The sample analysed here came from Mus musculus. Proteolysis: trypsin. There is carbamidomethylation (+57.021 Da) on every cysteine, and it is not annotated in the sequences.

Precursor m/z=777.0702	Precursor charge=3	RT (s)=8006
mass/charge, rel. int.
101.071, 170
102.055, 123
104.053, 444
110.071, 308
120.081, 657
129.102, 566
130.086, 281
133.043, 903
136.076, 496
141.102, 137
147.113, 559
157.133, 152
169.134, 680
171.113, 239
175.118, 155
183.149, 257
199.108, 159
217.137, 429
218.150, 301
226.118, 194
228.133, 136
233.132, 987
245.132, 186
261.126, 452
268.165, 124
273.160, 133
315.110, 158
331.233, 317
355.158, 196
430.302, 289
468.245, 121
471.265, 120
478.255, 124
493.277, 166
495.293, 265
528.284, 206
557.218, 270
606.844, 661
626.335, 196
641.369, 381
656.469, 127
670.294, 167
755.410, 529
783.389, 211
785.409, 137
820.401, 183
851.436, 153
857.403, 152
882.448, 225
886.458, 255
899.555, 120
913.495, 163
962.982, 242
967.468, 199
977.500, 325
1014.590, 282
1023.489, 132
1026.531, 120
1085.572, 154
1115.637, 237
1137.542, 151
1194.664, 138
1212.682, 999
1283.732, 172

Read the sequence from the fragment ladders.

A neutral mass of 2328.189 Da follows from the precursor at m/z 777.0702 with charge 3+.

y series (read from the C-terminus; start 19.018, water plus a proton):
y1 147.113: +128.095 = K
y2 218.150: +71.037 = A
y3 331.233: +113.083 = L/I
y4 430.302: +99.069 = V
y6 656.469: +226.167 = tentatively L/I + L/I
y8 899.555: +243.086 = maybe D + Q, or E + N, or G + W; order not shown
y9 1014.590: +115.035 = D
y10 1115.637: +101.047 = T
y11 1212.682: +97.045 = P
From the final y ion to the whole peptide (MH+): 1116.51 = a gap of unknown composition

From a start of one proton (1.007), the b ions read from the N-terminal end:
b2 261.126: +260.119 = maybe L/I + M(+15.99), or P + Y; order not shown
b4 471.265: +210.139 = maybe L/I + P; order not shown
b5 528.284: +57.019 = G
b6 641.369: +113.085 = L/I
b7 755.410: +114.041 = N
b8 886.458: +131.048 = M

Joining the ladders at b 886.458 and y 1212.682: 231.06 = maybe A + C(+57.02); order not shown

What the steps support is [gap 260.119][gap 210.139]GLNM[gap 231.06]PTD[gap 243.086][gap 226.167]VLAK; they leave the rest open. Read L as L or I.

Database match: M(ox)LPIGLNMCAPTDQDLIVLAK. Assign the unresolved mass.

M(ox)L weighs 260.119, for the gap of 260.119.
PI weighs 210.137, for the gap of 210.139.
C(cam)A weighs 231.068, for the gap of 231.06.
QD weighs 243.086, for the gap of 243.086.
LI weighs 226.168, for the gap of 226.167.
Its calculated mass is 2328.189 Da, and the precursor gives 2328.189.

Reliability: 99%
Marked peaks: 101.071 = imm. Q, 104.053 = imm. M, 129.102 = y1-18, 130.086 = y1-17, 133.043 = imm. C(cam), 147.113 = y1, 171.113 = int. IG, 199.108 = int. PT, 218.150 = y2, 228.133 = int. LN, 233.132 = a2, 261.126 = b2, 268.165 = int. PIG, 331.233 = y3, 430.302 = y4, 471.265 = b4, 495.293 = int. PIGLN, 528.284 = b5, 557.218 = int. PTDQD, 606.844 = y11^2+, 626.335 = int. PIGLNM, 641.369 = b6, 656.469 = y6, 755.410 = b7, 886.458 = b8, 899.555 = y8, 1014.590 = y9, 1026.531 = y19-17^2+, 1115.637 = y10, 1194.664 = y11-18, 1212.682 = y11